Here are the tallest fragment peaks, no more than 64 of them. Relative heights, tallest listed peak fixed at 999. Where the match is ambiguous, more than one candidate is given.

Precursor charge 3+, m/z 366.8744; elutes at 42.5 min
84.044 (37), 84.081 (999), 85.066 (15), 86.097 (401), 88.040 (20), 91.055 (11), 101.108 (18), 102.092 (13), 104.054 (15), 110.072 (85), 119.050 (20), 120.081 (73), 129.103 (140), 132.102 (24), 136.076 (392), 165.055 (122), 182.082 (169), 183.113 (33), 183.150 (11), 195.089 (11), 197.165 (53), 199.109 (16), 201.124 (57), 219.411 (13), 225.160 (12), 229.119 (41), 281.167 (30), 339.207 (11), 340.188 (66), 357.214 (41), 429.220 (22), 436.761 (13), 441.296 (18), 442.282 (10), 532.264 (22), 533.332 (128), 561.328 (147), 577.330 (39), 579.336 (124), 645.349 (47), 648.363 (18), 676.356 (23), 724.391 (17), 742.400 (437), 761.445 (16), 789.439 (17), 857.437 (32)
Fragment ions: 182.082 [y1 +Y] | 532.264 [y4 +RGH] | 645.349 [y5 +L] | 742.400 [y6 +P] | 857.437 [y7 +D] | 429.220 [y7++] | 357.214 [b3 +KLD] | 225.160 [b2-NH3] | 339.207 [b3-H2O] | 340.188 [b3-NH3] | 101.108 [a1] | 195.089 [internal GH] | 201.124 [internal LD-CO] | 229.119 [internal LD] | 561.328 [internal PLRGH] | 84.081 [imm. K-NH3] | 86.097 [imm. L/I] | 88.040 [imm. D] | 110.072 [imm. H] | 136.076 [imm. Y]
Best hit: KLDPLRGHY
Certainty: very strong, 99%
Other possibilities: none in contention
Calculated monoisotopic mass: 1097.5982 Da
Cleavages seen: 5 of 8
Source protein: GPN-loop GTPase 2 (GPN2, Q9H9Y4)
Location: 98-106
Species: Homo sapiens
Residues the ladder does not order: K1-L2, R6-H8

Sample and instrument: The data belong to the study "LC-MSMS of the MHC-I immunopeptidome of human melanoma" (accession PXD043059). Material from Homo sapiens was analysed. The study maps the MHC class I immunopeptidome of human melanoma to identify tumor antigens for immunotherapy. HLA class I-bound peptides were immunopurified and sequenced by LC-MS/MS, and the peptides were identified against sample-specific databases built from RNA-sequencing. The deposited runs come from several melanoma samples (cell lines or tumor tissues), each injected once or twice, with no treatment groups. Recorded for this sample: extract: MHC class I immunoprecipitated peptides. Data were acquired on peptides that had not been treated with a protease. Measured on orbitrap.